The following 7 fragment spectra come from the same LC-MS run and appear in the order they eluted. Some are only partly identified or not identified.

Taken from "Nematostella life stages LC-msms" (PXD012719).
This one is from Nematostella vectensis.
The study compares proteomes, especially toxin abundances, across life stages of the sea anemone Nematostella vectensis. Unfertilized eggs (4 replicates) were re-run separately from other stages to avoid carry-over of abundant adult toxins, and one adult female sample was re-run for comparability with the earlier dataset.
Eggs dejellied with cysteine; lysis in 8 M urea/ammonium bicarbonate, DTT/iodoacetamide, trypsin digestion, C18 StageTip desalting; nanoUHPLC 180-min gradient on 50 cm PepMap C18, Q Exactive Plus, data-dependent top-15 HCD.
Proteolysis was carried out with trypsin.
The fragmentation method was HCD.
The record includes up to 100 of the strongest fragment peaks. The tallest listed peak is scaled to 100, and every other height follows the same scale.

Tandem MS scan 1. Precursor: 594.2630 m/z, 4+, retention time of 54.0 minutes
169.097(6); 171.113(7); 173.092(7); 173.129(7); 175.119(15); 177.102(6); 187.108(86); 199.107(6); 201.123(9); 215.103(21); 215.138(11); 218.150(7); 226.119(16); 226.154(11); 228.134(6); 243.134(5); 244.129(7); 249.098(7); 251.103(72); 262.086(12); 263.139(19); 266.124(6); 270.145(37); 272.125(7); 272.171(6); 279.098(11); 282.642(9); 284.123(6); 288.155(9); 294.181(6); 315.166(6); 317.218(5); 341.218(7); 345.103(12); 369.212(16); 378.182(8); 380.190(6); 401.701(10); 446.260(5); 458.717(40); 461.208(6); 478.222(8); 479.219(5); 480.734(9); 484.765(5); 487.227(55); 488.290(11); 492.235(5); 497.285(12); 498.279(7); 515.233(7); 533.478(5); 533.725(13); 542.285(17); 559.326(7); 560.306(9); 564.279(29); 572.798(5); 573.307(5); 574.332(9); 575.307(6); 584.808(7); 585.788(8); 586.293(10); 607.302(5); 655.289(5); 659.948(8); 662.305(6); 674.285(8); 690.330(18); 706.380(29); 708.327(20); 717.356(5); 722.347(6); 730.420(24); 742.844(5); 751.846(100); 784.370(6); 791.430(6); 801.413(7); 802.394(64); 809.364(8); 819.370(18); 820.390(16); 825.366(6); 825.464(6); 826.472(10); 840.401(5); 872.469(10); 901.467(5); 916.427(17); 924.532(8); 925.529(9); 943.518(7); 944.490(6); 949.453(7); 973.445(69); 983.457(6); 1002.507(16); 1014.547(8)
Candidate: IEHQGQFWHATSEC[Carbamidomethyl]FHC[Carbamidomethyl]AK as its M+1 isotope
Assignment confidence: possible, 60%
Labelled peaks: y2-NH3 201.123 | a2 215.138 | y2 218.150 | b2 243.134 | y3 378.182 | b3 380.190 | y4 515.233 | y17^4 533.478 | y17^4 M+1 533.725 | y5 662.305 | y11^2 674.285 | b7 840.401

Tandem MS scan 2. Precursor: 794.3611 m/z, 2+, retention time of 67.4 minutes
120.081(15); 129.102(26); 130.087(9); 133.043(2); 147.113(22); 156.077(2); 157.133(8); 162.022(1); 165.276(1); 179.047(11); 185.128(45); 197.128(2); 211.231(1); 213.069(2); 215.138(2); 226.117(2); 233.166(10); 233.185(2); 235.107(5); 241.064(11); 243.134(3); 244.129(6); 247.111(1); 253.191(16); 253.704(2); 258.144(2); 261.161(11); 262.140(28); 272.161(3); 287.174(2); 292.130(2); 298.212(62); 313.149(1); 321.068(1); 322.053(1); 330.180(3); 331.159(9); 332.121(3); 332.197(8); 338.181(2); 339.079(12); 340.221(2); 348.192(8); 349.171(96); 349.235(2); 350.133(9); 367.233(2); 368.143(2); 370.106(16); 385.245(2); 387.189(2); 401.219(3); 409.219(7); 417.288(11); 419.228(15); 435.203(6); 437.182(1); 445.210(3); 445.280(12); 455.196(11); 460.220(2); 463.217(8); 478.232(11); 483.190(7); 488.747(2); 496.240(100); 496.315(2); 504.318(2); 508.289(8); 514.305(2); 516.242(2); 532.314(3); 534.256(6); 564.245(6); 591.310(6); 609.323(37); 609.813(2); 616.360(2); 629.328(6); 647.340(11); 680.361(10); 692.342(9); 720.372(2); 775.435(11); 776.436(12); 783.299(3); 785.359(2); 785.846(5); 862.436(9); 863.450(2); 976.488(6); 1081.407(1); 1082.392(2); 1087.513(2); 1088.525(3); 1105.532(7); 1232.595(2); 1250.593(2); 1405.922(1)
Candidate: C[Pyro-carbamidomethyl]PEIENGIKEC[Carbamidomethyl]QK
Assignment confidence: possible, 40%
Labelled peaks: y1-H2O 129.102 | y1-NH3 130.087 | C(cam) immonium 133.043 | y1 147.113 | a2 213.069 | b2 241.064 | y2-NH3 258.144 | b3 370.106 | y3 435.203 | a4 455.196 | b4 483.190 | y8^2 488.747 | y4 564.245 | y10^2 609.813 | y5 692.342 | b7 783.299 | precursor-H2O^2 785.359 | precursor-NH3^2 785.846 | y8 976.488 | y9-H2O 1087.513 | y9 1105.532

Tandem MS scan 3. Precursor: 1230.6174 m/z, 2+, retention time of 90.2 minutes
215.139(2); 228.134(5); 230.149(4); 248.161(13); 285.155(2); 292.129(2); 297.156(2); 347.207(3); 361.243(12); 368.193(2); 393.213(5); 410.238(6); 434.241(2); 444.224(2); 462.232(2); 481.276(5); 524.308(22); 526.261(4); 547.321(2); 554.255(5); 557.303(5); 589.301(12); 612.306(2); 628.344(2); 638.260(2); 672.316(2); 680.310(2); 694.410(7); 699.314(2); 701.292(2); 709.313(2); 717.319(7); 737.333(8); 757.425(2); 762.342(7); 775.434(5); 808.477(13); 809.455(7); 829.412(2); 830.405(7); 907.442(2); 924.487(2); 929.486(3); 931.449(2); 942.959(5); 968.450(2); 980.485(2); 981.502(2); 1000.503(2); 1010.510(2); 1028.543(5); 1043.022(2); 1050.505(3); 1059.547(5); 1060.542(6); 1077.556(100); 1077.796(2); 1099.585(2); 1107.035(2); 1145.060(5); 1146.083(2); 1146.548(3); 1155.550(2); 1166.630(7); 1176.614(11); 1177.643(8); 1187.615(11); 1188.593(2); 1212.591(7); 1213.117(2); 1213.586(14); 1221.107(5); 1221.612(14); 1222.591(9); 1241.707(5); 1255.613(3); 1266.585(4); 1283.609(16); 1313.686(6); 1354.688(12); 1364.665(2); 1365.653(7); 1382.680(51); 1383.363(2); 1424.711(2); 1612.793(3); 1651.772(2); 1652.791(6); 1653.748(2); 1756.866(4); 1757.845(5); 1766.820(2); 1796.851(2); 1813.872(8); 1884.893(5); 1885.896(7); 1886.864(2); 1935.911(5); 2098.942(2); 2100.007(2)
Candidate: GLGFSIAGGSGNQHVPGDNGIYITK as its M+1 isotope
Assignment confidence: confident, 99%
Elemental formula: C108H167N31O35
Bonds covered: 16 of 24
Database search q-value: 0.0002
Labelled peaks: IT internal 215.139 | b3 228.134 | y2-H2O 230.149 | y2 248.161 | NGI internal 285.155 | GFS internal 292.129 | y3 361.243 | a5 434.241 | b5-H2O 444.224 | b5 462.232 | y4 524.308 | PGDNGI internal 554.255 | b6-H2O 557.303 | b7-H2O 628.344 | y6 694.410 | b10-H2O 829.412 | y18^2 907.442 | y19^2 942.959 | b21^2 968.450 | y21^2 1043.022 | y10-H2O 1059.547 | y10-NH3 1060.542 | y10 1077.556 | y23^2 1145.060 | b13 1146.548 | y11 1176.614 | precursor-H2O^2 1221.107 | precursor-NH3^2 1221.612 | a14 1255.613 | b14-NH3 1266.585 | b14 1283.609 | y12 1313.686 | a15 1354.688 | b15-H2O 1364.665 | b15-NH3 1365.653 | b15 1382.680 | y13-NH3 1424.711 | y15 1612.793 | b18 1651.772 | y17 1756.866 | y18-NH3 1796.851 | y18 1813.872 | y19 1884.893 | y19 M+1 1885.896 | b21 1935.911

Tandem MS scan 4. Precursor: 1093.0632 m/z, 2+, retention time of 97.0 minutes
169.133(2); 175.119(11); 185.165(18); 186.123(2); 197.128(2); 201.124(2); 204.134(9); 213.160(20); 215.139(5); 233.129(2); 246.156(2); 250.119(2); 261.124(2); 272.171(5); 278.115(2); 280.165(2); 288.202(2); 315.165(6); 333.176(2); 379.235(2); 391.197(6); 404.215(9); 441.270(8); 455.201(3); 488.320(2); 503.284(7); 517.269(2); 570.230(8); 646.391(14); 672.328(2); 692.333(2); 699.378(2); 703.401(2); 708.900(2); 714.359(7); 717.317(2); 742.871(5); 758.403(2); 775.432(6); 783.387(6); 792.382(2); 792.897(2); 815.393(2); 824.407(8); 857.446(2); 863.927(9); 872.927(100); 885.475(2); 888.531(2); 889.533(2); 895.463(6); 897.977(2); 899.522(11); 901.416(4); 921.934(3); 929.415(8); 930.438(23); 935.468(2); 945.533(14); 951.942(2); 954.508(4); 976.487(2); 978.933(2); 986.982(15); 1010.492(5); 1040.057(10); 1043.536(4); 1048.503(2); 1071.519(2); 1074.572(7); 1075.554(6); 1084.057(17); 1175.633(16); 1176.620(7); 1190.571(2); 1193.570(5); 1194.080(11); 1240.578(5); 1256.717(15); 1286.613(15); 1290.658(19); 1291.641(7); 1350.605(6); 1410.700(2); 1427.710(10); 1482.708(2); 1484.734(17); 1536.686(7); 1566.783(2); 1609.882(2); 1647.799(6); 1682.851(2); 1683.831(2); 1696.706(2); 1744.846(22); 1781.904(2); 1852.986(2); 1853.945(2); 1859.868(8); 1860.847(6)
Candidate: NYLGQTDHPFLPVTVVAEGK
Assignment confidence: confident, 99%
Elemental formula: C100H153N25O30
Bonds covered: 12 of 19
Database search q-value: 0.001
Labelled peaks: y2-H2O 186.123 | y2 204.134 | a2 250.119 | b2 278.115 | y3-H2O 315.165 | y3 333.176 | b3 391.197 | y4 404.215 | y5 503.284 | b12^2 692.333 | y7 703.401 | b14-H2O^2 783.387 | b14^2 792.382 | y17^2 897.977 | y9 899.522 | a8 901.416 | b8 929.415 | y18^2 954.508 | precursor-H2O^2 1084.057 | y12 1256.717 | b11 1286.613 | b13 1482.708 | b14-NH3 1566.783 | y15 1609.882 | b15 1682.851 | b16 1781.904 | b17 1852.986

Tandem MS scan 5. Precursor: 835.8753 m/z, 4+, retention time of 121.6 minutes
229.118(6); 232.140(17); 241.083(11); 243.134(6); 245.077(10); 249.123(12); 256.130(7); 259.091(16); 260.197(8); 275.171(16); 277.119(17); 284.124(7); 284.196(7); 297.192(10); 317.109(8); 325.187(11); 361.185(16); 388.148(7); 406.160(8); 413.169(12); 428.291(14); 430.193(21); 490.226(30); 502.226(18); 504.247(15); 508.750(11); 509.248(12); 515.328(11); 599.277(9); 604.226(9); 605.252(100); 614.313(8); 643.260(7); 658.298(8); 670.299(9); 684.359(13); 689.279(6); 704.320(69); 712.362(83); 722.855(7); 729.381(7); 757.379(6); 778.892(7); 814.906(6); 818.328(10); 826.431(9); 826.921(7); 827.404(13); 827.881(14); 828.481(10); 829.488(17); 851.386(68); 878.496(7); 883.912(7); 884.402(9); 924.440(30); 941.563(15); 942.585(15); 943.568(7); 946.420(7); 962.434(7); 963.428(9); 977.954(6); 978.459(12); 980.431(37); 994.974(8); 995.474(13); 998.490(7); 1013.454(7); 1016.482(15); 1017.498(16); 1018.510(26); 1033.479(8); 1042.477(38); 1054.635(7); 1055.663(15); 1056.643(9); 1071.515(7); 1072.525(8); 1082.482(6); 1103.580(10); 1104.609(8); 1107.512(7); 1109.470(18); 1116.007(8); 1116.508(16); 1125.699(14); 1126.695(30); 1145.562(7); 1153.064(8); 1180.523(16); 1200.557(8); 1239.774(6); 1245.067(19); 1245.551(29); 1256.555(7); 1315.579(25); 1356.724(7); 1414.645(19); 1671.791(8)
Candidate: DRTEPLPDFEDVKEPGEEFEEFVDEEGR as its M+1 isotope
Assignment confidence: confident, 99%
Elemental formula: C145H211N35O56
Bonds covered: 19 of 27
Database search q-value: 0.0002
Labelled peaks: y2 232.140 | EE-H2O internal 241.083 | ED internal 245.077 | FE-CO internal 249.123 | EE internal 259.091 | FE internal 277.119 | EPG internal 284.124 | y3 361.185 | EEF-H2O internal 388.148 | EEF internal 406.160 | EPGE internal 413.169 | y4 490.226 | b4 502.226 | b5 599.277 | PDFED internal 604.226 | y5 605.252 | b11^2 658.298 | PGEEFE internal 689.279 | y6 704.320 | b6 712.362 | b14-NH3^2 827.881 | y7 851.386 | b8 924.440 | y8-H2O 962.434 | y16^2 963.428 | b17^2 977.954 | b17^2 M+1 978.459 | y8 980.431 | b18-H2O^2 1033.479 | b18^2 1042.477 | b9 1071.515 | b9 M+1 1072.525 | y9 1109.470 | b19^2 1116.007 | b19^2 M+1 1116.508 | b20^2 1180.523 | b10 1200.557 | b21^2 1245.067 | y10 1256.555 | b11 1315.579 | b12 1414.645 | b14 1671.791

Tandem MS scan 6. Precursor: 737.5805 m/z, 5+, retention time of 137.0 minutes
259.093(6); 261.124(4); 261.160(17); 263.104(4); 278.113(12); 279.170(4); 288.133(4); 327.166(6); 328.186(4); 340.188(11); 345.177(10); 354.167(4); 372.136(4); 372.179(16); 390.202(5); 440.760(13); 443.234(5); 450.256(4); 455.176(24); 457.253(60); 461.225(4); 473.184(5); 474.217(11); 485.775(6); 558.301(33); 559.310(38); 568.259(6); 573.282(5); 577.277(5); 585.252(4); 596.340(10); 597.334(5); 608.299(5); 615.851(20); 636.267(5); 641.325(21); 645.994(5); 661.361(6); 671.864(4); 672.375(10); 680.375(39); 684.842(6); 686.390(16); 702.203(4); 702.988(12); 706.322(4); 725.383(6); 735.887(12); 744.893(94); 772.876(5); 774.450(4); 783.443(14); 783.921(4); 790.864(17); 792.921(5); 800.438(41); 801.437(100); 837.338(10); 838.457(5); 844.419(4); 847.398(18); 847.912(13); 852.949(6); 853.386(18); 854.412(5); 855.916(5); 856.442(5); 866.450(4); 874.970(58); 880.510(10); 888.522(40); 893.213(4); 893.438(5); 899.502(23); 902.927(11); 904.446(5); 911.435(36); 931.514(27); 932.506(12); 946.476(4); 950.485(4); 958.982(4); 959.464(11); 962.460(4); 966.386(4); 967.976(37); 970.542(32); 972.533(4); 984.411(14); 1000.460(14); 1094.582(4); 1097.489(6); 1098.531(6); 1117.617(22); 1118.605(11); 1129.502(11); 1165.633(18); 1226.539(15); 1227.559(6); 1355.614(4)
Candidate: NYDKDGSGFLEKPELQLFLEELFAVNKTPGQR as its M+1 isotope
Assignment confidence: confident, 99%
Elemental formula: C167H256N42O52
Bonds covered: 22 of 31
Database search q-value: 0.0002
Labelled peaks: EE internal 259.093 | b4^2 261.124 | FL internal 261.160 | b2 278.113 | PEL internal 340.188 | LEE-H2O internal 354.167 | LEE internal 372.179 | FLE internal 390.202 | y8^2 450.256 | y4 457.253 | y9^2 485.775 | y5 558.301 | y10^2 559.310 | y11^2 615.851 | b5 636.267 | y12-NH3^2 671.864 | y12^2 680.375 | y6 686.390 | y13-H2O^2 735.887 | y13^2 744.893 | b14^2 790.864 | y14-NH3^2 792.921 | y7 800.438 | y14^2 801.437 | b8 837.338 | b15^2 847.398 | y15-NH3^2 866.450 | y15^2 874.970 | y8 899.502 | b16-NH3^2 902.927 | b16^2 911.435 | y16^2 931.514 | b17-H2O^2 958.982 | b17-NH3^2 959.464 | b9-H2O 966.386 | b17^2 967.976 | y9 970.542 | b9 984.411 | b10 1097.489 | y10 1117.617 | b11 1226.539

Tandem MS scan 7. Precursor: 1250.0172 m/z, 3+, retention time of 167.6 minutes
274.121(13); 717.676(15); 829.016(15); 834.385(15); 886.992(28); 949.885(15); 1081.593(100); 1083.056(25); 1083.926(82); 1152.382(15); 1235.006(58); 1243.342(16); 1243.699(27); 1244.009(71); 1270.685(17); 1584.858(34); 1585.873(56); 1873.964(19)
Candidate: VLGLDRLNLFQTVDLFERQNVGMVITTLQAVSR as its M+2 isotope
Assignment confidence: unlikely, 30%
Also possible: VLGLDRLN[Deamidated]LFQTVDLFERQNVGMVITTLQAVSR as its M+1 isotope - unlikely, 20%; VLGLDRLNLFQ[Deamidated]TVDLFERQNVGMVITTLQAVSR as its M+1 isotope - unlikely, 10%
A deamidated peptide is hard to tell from a heavier isotope of the unmodified one.
Labelled peaks, assuming the first: y16^2 886.992 | y19^2 1081.593 | precursor-H2O^3 1243.342 | precursor-NH3^3 1243.699 | b14 1584.858 | b14 M+1 1585.873